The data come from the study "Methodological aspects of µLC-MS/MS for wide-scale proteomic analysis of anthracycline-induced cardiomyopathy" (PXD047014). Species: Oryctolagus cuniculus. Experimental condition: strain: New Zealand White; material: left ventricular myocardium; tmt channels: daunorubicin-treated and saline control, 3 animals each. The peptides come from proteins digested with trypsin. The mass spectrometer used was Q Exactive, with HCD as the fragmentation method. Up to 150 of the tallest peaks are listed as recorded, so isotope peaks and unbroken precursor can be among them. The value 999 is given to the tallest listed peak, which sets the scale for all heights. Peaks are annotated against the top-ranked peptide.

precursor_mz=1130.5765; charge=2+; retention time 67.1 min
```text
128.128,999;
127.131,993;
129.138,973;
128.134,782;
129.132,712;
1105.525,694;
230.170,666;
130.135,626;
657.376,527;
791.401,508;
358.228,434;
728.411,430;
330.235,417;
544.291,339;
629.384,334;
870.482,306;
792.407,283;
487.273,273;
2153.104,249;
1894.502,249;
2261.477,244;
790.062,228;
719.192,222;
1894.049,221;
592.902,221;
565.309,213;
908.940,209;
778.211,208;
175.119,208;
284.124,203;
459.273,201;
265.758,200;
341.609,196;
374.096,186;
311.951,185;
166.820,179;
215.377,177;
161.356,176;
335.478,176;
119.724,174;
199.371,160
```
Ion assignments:
y1	175.119
y5	565.309
y7	791.401
y10	1105.525
b1	358.228
b2	487.273
b3	544.291
b4	657.376
b5	728.411
b7	870.482
a1	330.235
a2	459.273
a4	629.384
int PEG	284.124
cleaved tag	230.170
reporter	127.131
reporter	128.128
reporter	128.134
reporter	129.132
reporter	129.138
reporter	130.135
y7+i	792.407
Proposed peptide: [TMT6plex]-QEGLAAALGDGQEPEGVFSR
ID confidence: confident, 99%
Elemental formula: C94[13C]4H155N26[15N]O34
Cleavages seen: 10 of 19
Species: Oryctolagus cuniculus
Precursor neutral mass: 2259.138 Da
Stretches of unproven order: L8-D10, G11-E13, P14-E15, G16-S19